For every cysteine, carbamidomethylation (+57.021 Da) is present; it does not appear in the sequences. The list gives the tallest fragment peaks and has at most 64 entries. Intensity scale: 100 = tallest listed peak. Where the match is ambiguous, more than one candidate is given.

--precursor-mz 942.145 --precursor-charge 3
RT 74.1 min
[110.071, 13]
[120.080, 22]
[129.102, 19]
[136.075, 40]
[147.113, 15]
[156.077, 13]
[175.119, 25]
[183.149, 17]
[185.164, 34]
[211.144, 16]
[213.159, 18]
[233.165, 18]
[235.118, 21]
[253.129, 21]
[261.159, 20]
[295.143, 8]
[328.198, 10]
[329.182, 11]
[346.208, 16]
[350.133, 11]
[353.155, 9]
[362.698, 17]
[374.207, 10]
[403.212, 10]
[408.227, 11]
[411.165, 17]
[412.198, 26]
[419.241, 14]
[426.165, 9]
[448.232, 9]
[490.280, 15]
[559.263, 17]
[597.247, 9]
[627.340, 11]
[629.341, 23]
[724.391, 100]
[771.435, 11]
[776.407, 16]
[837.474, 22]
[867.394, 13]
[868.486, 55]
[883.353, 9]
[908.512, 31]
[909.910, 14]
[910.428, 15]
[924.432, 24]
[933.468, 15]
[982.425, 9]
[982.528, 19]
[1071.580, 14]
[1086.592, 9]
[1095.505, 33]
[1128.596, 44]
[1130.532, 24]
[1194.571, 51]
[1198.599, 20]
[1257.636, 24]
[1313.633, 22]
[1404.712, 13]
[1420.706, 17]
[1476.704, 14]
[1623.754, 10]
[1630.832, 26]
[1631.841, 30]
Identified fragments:
175.119,y1 +R
419.241,y3 +IM
490.280,y4 +A
627.340,y5 +H
724.391,y6 +P
362.698,y6++
837.474,y7 +L
908.512,y8 +A
1071.580,y9 +Y
1128.596,y10 +G
1257.636,y11 +E
1420.706,y12 +Y
1630.832,y14 +PI
213.159,b2 +VL
1095.505,b11
1194.571,b12 +V
1404.712,b14 +PI
185.164,a2
183.149,int PI-CO
211.144,int PI
235.118,int PH
350.133,int YEG
353.155,int THN
374.207,int PIY
448.232,int HNVP
110.071,immonium H
136.075,immonium Y
1631.841,y14 isotope
Peptide matches:
1. VLDSGDGVTHNVPIYEGYALPHAIMR, confident, 99%
PTMs: none; Chemical formula: C126H194N34O38S; Theoretical neutral mass: 2823.4014 Da; Explained intensity: 54%; Backbone bonds with an ion: 14 of 25; Measured neutral mass: 2823.413 Da; Residues the ladder does not order: V1-L2, D3-N11, P13-I14, I24-M25

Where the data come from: The origin of the sample is Homo sapiens. Sample conditions: clinical group: histologically normal; time: adult; material: testis; extract: SDS-PAGE gel protein fractionation; method: gel fractionation, LTQ Orbitrap Elite; fraction: 16. The spectra were recorded with HCD fragmentation.